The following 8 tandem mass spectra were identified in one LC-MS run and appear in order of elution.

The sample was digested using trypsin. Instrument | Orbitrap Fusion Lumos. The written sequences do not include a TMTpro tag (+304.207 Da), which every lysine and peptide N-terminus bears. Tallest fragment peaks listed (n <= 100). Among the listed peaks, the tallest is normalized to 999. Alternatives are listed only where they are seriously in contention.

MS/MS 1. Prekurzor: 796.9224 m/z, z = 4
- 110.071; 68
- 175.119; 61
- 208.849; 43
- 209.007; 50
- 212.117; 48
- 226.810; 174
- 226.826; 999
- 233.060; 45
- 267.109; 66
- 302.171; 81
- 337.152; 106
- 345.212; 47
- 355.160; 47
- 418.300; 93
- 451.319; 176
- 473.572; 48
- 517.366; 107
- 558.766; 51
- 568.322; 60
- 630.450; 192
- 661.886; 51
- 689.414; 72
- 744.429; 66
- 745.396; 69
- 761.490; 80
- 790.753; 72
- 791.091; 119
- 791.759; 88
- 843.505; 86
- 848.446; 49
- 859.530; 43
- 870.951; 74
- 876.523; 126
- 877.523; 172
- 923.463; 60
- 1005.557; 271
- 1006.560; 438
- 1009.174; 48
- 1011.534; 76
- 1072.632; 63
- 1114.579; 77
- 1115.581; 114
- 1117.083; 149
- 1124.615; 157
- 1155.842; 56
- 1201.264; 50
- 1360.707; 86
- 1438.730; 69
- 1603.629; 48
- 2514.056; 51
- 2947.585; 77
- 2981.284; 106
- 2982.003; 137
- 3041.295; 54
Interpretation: EALALGVNHIDTSDFYGPHVTNQIIR (confidence 0.90)
Assigned peaks: y1 (175.119), y6 (744.429), y7 (843.505), b4 (689.414), b6 (859.530), b8 (1072.632), b10^2 (661.886), b14^2 (870.951), immonium H (110.071)

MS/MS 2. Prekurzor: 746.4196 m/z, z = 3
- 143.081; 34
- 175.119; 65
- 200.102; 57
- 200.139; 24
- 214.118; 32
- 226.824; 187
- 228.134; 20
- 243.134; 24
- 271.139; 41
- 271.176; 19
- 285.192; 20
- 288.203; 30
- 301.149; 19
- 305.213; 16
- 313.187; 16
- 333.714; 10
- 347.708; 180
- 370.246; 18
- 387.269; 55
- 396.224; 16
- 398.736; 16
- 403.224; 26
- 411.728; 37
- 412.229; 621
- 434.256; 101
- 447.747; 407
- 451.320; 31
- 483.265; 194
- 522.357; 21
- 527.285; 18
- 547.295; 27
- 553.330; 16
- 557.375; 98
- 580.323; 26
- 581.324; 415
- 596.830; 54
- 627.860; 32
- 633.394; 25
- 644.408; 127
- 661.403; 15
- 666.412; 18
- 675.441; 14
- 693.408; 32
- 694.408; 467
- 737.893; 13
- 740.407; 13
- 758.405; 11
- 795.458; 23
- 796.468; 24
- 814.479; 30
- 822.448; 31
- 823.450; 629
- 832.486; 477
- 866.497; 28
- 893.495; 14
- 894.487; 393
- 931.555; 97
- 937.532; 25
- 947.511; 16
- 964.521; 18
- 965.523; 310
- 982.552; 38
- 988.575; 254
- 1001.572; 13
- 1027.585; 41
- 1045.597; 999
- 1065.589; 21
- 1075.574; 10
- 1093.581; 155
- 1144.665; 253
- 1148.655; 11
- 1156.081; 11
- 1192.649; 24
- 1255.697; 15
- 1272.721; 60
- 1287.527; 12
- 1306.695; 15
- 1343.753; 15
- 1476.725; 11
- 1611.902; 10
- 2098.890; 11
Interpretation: EFIEAAQVGGVSTSGIVIR (confidence 0.99)
Assigned peaks: y1 (175.119), y2 (288.203), y3 (387.269), y5 (557.375), y6 (644.408), y8 (832.486), y9 (931.555), y10 (988.575), y11 (1045.597), y12 (1144.665), y13 (1272.721), y14 (1343.753), b1 (434.256), b2 (581.324), b3 (694.408), b4 (823.450), b5 (894.487), b6 (965.523), b7 (1093.581), b8 (1192.649), b10 (1306.695), y2-NH3 (271.176), y3-NH3 (370.246), y8-H2O (814.479), y11-H2O (1027.585), y13-NH3 (1255.697), y13-H2O^2 (627.860), y18-H2O^2 (893.495), b6-H2O (947.511), b7-H2O (1075.574), a2 (553.330), a3 (666.412), a4 (795.458), a5 (866.497), a6 (937.532), a7 (1065.589), int. AA (143.081), int. AQ (200.102), int. QV-CO (200.139), int. VGG (214.118), int. QV (228.134), int. IE (243.134), int. AAQ (271.139), int. GGVS (301.149), int. VGGV (313.187), tag ion (305.213)

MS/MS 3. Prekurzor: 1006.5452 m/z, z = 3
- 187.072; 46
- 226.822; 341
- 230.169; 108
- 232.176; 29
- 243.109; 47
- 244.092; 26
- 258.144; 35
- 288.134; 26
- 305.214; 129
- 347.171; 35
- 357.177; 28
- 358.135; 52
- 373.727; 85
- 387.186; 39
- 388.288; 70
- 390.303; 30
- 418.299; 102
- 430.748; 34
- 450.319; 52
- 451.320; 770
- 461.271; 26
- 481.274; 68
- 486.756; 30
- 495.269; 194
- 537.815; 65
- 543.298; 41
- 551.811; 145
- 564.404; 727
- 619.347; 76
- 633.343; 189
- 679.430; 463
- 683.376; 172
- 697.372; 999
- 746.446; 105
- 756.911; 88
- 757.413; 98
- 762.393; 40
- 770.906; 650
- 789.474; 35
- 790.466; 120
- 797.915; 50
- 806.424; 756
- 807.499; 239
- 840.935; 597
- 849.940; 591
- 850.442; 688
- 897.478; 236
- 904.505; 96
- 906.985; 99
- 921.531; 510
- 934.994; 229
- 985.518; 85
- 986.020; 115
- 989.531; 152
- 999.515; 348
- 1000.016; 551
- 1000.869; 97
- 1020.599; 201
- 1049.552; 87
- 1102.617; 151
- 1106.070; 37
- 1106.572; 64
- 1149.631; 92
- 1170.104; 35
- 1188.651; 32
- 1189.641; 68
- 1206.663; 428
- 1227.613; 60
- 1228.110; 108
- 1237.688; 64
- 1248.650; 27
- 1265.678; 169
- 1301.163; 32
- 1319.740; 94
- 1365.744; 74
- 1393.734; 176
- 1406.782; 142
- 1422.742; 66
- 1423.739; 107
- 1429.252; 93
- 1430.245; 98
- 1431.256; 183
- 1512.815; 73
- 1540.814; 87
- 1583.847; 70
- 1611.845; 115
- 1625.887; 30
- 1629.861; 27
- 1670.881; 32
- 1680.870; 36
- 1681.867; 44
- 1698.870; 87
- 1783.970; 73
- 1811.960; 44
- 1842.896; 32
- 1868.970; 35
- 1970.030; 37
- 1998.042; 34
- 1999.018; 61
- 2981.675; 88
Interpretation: IGRDNEIYQFASIGEVNQDLK (confidence 0.99)
Assigned peaks: y1 (451.320), y2 (564.404), y3 (679.430), y5 (921.531), y5^2 (461.271), y6 (1020.599), y8 (1206.663), y9 (1319.740), y10 (1406.782), b1 (418.299), b4 (746.446), b4^2 (373.727), b5^2 (430.748), b6 (989.531), b6^2 (495.269), b7 (1102.617), b7^2 (551.811), b8 (1265.678), b8^2 (633.343), b9 (1393.734), b9^2 (697.372), b10 (1540.814), b10^2 (770.906), b11 (1611.845), b11^2 (806.424), b12 (1698.870), b12^2 (849.940), b13 (1811.960), b14 (1868.970), b14^2 (934.994), b15^2 (999.515), b17^2 (1106.070), b18^2 (1170.104), b19^2 (1227.613), y4-H2O (789.474), y4-NH3 (790.466), y5-NH3 (904.505), y8-H2O (1188.651), y8-NH3 (1189.641), b6-NH3^2 (486.756), b7-NH3^2 (543.298), b8-NH3 (1248.650), b10-NH3^2 (762.393), b11-NH3^2 (797.915), b12-H2O (1680.870), b12-H2O^2 (840.935), b13-H2O^2 (897.478), a1 (390.303), a8 (1237.688), a9 (1365.744), a10 (1512.815), a11 (1583.847), a12 (1670.881), a13 (1783.970), parent-NH3^3 (1000.869), int. GE (187.072), int. NQ (243.109), int. NE (244.092), int. SIG (258.144), int. QFA (347.171), int. NEI (357.177), int. NQD (358.135), int. SIGE (387.186), tag ion (305.214), b12^2 iso1 (850.442), b15^2 iso1 (1000.016), b17^2 iso1 (1106.572), b19^2 iso1 (1228.110), b12-H2O iso1 (1681.867)

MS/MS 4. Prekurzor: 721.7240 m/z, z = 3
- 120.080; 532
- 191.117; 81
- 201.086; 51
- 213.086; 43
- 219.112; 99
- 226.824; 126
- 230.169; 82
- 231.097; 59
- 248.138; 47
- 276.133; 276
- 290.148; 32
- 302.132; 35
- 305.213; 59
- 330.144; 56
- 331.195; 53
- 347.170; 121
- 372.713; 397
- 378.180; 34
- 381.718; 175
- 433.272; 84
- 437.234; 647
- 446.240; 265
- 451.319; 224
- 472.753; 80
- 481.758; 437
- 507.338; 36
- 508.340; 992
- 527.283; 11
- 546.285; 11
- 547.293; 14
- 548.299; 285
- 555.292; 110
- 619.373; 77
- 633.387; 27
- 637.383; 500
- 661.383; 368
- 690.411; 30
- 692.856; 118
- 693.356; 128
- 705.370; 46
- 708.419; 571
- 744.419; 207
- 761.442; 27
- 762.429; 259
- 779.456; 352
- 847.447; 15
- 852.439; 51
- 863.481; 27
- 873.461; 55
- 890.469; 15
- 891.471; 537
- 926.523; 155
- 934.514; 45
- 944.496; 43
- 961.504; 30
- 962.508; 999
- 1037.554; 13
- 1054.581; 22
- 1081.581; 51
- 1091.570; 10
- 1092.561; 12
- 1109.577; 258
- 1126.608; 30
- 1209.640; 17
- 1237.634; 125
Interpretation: QDLTEAFQFAAEGK (confidence 0.99)
Assigned peaks: y1 (451.319), y2 (508.340), y3 (637.383), y4 (708.419), y5 (779.456), y6 (926.523), y7 (1054.581), b1 (433.272), b2 (548.299), b3 (661.383), b4 (762.429), b5 (891.471), b6 (962.508), b7 (1109.577), b8 (1237.634), y3-H2O (619.373), y4-H2O (690.411), y5-H2O (761.442), y5-NH3^2 (381.718), y7-NH3 (1037.554), y10-NH3^2 (692.856), b4-H2O (744.419), b5-H2O (873.461), b6-H2O (944.496), b7-H2O (1091.570), a3 (633.387), a5 (863.481), a6 (934.514), a7 (1081.581), a8 (1209.640), int. AF-CO (191.117), int. EA (201.086), int. TE-H2O (213.086), int. AF (219.112), int. TE (231.097), int. FQ-CO (248.138), int. FQ (276.133), int. FAA (290.148), int. TEA (302.132), int. AFQ (347.170), immonium F (120.080), tag ion (305.213), y10-NH3^2 iso1 (693.356)

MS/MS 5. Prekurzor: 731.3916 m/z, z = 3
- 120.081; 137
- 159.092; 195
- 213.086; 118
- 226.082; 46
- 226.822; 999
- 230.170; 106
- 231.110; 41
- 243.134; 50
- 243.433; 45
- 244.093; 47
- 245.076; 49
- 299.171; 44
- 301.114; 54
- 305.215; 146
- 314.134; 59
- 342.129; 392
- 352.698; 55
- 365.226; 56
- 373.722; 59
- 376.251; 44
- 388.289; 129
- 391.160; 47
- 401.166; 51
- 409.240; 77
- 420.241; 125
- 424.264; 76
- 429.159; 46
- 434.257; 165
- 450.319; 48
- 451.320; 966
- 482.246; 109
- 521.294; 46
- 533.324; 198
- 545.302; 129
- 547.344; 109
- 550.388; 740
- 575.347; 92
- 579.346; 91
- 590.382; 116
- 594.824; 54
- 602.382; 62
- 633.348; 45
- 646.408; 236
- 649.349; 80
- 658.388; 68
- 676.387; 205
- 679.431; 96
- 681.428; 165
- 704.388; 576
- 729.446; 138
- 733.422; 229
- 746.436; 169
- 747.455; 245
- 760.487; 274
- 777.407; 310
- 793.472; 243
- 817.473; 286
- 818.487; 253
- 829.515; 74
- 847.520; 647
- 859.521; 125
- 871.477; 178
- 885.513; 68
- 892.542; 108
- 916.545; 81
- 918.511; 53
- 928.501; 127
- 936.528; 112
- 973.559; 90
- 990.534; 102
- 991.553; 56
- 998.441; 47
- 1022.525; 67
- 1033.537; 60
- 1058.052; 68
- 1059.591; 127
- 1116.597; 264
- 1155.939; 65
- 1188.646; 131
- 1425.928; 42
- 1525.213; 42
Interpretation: EQSQWLGSSNLLGEALR (confidence 0.90)
Assigned peaks: y5 (545.302), y6 (658.388), y8 (885.513), y10 (1059.591), y11 (1116.597), b1 (434.257), b3 (649.349), b4 (777.407), y10-H2O^2 (521.294), immonium W (159.092), tag ion (305.215)
Apparently also in the isolation window: EIELEDKFENMGAQMVK, 4+, precursor 731.65. Ions: y1 (451.320), b2 (547.344), y2 (550.388), b3 (676.387), y3 (681.428), b5 (918.511), b6 (1033.537)

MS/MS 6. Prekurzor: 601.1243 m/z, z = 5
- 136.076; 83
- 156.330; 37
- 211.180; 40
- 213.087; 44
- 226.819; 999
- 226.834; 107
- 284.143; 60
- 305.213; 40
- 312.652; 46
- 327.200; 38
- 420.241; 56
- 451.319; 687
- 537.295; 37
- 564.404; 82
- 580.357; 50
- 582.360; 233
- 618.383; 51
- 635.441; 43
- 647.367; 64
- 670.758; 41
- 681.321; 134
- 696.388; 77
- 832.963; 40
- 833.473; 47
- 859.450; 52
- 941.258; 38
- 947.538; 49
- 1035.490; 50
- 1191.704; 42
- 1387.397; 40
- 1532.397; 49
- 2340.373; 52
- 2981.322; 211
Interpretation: DM(ox)GGLPDALFVIDADHEHIAIK (confidence 0.90)
Assigned peaks: y1 (451.319), y2 (564.404), y3 (635.441), y12^2 (832.963), b1 (420.241), b4 (681.321), tag ion (305.213)

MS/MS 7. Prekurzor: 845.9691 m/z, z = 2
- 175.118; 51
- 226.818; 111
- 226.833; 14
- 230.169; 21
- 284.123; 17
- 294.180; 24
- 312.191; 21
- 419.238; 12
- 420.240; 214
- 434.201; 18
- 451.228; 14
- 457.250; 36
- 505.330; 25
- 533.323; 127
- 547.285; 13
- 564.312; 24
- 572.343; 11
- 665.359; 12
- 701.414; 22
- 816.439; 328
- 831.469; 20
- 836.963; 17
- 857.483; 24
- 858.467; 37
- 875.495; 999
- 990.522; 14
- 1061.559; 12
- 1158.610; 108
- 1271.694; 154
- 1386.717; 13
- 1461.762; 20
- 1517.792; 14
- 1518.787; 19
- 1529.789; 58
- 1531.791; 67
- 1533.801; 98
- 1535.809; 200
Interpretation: DLPADPLTLFER (confidence 0.99)
Assigned peaks: y1 (175.118), y3 (451.228), y4 (564.312), y5 (665.359), y7 (875.495), y8 (990.522), y9 (1061.559), y10 (1158.610), y11 (1271.694), b1 (420.240), b2 (533.323), b4 (701.414), b5 (816.439), y3-NH3 (434.201), y4-NH3 (547.285), y7-H2O (857.483), y7-NH3 (858.467), a2 (505.330), parent-H2O^2 (836.963), int. PAD (284.123), int. PLT-H2O (294.180), int. PLT (312.191), int. PLTLF (572.343)

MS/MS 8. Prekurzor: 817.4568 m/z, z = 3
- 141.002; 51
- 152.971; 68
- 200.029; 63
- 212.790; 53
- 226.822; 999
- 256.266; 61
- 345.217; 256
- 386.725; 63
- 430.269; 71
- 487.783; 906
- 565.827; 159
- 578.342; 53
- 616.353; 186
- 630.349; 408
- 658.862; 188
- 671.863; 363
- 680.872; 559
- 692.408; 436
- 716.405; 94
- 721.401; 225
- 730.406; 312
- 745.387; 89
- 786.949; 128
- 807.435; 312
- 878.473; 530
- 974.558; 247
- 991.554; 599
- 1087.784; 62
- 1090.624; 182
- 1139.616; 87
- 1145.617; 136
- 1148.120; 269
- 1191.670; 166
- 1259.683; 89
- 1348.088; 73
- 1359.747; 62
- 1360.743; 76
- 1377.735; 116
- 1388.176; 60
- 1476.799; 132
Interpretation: RIDVADVGETVLADTVGFIR (confidence 0.99)
Assigned peaks: y6 (692.408), y7 (807.435), y8 (878.473), y9 (991.554), y10 (1090.624), y11 (1191.670), y13 (1377.735), y14 (1476.799), b3^2 (345.217), b5^2 (430.269), b6 (974.558), b6^2 (487.783), b8^2 (565.827), b9 (1259.683), b9^2 (630.349), b10 (1360.743), b10^2 (680.872), b11^2 (730.406), b12^2 (786.949), b10-H2O^2 (671.863), b11-H2O^2 (721.401)